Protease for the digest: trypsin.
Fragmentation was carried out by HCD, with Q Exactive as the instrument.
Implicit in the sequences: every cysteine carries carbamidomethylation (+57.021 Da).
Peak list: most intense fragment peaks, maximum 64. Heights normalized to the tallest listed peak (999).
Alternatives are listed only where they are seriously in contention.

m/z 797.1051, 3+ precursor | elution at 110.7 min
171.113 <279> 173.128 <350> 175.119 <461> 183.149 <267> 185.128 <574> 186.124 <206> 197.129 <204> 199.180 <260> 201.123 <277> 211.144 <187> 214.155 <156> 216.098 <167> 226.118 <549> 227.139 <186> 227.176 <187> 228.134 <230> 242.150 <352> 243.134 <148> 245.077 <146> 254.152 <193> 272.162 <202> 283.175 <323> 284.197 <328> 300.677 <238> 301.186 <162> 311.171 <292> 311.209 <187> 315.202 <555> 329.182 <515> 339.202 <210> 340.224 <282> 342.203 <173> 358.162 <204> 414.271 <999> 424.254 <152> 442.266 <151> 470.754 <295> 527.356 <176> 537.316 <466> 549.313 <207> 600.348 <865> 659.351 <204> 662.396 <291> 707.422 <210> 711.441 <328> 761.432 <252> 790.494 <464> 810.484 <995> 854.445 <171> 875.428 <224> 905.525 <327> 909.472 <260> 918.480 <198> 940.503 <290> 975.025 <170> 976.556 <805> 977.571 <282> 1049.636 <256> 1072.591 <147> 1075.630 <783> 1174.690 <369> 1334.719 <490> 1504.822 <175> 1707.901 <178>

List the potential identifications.
TGLGLLQDSGLCVVADKLNFIR [firm]

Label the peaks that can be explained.
  175.119 y1
  228.134 internal GLG
  254.152 b3-H2O
  272.162 b3
  284.197 internal LGL
  301.186 a4
  311.171 b4-H2O
  329.182 b4
  414.271 a5
  424.254 b5-H2O
  442.266 b5
  549.313 y4
  659.351 y11-NH3++
  662.396 y5
  790.494 y6
  905.525 y7
  909.472 y16-NH3++
  976.556 y8
  1075.630 y9
  1174.690 y10
  1334.719 y11
  1504.822 y13

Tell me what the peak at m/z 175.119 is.
The peak at m/z 175.119 is the ion y1, which here means the last residue (R), charge 1+.

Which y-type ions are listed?
y1, y4, y5, y6, y7, y8, y9, y10, y11 and y13.

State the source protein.
DNA-directed RNA polymerase I subunit RPA2 (POLR1B, Q9H9Y6), residues 443 to 464.

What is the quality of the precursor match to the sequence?
Compared with the calculated m/z (797.1018), the error amounts to +4.2 ppm.